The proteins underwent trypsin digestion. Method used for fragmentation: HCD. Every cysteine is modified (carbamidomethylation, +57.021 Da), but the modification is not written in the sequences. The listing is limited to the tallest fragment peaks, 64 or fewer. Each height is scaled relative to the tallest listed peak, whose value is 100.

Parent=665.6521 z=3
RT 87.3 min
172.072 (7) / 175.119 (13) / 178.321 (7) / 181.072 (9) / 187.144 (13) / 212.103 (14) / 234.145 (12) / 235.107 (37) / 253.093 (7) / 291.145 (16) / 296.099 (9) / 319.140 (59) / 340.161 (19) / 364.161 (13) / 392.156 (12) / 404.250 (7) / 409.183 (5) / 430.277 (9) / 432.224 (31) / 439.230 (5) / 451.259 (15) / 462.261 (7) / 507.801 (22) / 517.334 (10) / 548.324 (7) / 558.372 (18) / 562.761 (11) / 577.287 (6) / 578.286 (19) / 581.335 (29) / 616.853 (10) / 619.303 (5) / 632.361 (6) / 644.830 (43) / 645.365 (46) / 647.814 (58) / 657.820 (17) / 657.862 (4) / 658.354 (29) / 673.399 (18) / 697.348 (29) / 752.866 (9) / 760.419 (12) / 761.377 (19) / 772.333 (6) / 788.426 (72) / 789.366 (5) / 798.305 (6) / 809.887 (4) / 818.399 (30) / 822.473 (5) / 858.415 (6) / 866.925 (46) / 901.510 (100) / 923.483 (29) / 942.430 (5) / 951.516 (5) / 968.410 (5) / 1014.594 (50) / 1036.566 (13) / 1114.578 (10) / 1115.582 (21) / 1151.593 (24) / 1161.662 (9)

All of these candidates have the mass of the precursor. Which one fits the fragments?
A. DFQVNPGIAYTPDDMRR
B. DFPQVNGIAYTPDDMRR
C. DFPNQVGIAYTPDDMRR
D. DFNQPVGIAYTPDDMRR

Final answer: C, DFPNQVGIAYTPDDMRR. Matching b and y ions: 8 for A, 9 for B, 11 for C and 9 for D.

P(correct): 99%
Annotation: 175.119 y1, 462.261 y3, 577.287 y4, 789.366 y6, 562.761 y9++, 619.303 y10++, 647.814 y11++, 697.348 y12++, 761.377 y13++, 818.399 y14++, 866.925 y15++, 578.286 y15+++, 752.866 y13-NH3++, 809.887 y14-NH3++, 858.415 y15-NH3++, 235.107 a2, 340.161 PNQ internal, 439.230 PNQV internal